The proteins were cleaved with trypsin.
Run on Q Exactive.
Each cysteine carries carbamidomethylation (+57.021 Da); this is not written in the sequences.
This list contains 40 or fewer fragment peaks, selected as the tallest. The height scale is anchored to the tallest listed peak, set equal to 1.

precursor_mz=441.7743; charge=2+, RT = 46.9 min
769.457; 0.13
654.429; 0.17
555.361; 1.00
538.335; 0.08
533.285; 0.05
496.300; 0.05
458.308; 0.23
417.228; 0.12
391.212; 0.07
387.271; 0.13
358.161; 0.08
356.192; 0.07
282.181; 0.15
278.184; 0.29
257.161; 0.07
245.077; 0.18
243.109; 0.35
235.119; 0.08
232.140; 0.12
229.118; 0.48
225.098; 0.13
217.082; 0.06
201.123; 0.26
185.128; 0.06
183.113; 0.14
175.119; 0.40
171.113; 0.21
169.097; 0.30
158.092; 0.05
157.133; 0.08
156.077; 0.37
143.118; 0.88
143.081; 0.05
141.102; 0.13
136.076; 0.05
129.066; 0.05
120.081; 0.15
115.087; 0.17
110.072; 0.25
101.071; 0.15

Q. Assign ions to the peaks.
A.
  175.119 y1
  387.271 y3
  458.308 y4
  555.361 y5
  278.184 y5 2+
  654.429 y6
  769.457 y7
  229.118 b2
  158.092 y1-NH3
  257.161 y2-NH3
  538.335 y5-NH3
  201.123 a2
  141.102 internal PA-CO
  157.133 internal AI-CO
  169.097 internal PA
  185.128 internal AI
  282.181 internal PAI

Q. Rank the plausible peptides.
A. LDVPAIVR
Estimated confidence: 99%

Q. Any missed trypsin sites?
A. No, none.

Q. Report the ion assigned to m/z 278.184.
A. You are looking at y5 2+ at m/z 278.184, which corresponds to the last 5 residues (PAIVR), charge 2+.

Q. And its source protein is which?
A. Small ribosomal subunit protein bS16 (rpsP, Q31MB7), residues 48 to 55.

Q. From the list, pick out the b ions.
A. b2.